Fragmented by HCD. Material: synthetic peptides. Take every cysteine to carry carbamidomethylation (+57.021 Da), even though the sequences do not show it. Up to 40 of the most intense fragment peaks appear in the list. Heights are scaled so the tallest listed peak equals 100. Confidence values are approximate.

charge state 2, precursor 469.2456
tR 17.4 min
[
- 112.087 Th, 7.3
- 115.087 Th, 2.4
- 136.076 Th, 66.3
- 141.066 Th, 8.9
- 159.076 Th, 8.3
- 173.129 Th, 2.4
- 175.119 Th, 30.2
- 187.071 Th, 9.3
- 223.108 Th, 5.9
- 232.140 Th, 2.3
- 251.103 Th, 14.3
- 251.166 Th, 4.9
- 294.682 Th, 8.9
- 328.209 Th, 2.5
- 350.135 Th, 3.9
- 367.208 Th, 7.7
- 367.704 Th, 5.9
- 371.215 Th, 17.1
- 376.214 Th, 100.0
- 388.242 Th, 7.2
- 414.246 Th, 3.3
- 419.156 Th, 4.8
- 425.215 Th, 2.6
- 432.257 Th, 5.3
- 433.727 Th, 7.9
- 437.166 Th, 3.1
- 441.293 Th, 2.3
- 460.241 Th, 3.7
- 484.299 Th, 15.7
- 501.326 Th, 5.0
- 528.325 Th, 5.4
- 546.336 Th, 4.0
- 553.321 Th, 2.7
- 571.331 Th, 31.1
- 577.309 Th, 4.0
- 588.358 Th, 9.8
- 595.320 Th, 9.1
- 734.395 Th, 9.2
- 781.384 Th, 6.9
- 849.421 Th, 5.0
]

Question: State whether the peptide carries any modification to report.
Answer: No reportable modification.

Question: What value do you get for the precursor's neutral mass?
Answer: Using (m/z − 1.00728) × 2, the mass is 936.477 Da.

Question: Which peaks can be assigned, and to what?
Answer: 112.087 [imm(R-NH3)] | 136.076 [imm(Y)] | 159.076 [a2] | 175.119 [y1] | 187.071 [b2] | 223.108 [int YS-CO] | 251.103 [int YS] | 251.166 [y4^2+] | 294.682 [y5^2+] | 350.135 [b3] | 367.208 [y6-H2O^2+] | 367.704 [y6-NH3^2+] | 371.215 [y3-NH3] | 376.214 [y6^2+] | 388.242 [y3] | 414.246 [int SIGR] | 419.156 [b4-H2O] | 425.215 [y7-NH3^2+] | 433.727 [y7^2+] | 437.166 [b4] | 460.241 [prec-H2O^2+] | 484.299 [y4-NH3] | 501.326 [y4] | 571.331 [y5-NH3] | 588.358 [y5] | 734.395 [y6-NH3] | 849.421 [y7-NH3]

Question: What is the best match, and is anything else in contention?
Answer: ADYSIGRR (99%)

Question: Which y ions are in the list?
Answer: y1, y3, y4, y5, y6 and y7.

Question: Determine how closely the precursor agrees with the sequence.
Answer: theoretical_mz=469.2461; error=-1.2 ppm.

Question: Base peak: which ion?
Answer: Peak m/z 376.214 -> y6^2+: the last 6 residues (YSIGRR), charge 2+.

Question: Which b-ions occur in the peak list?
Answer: b2, b3 and b4.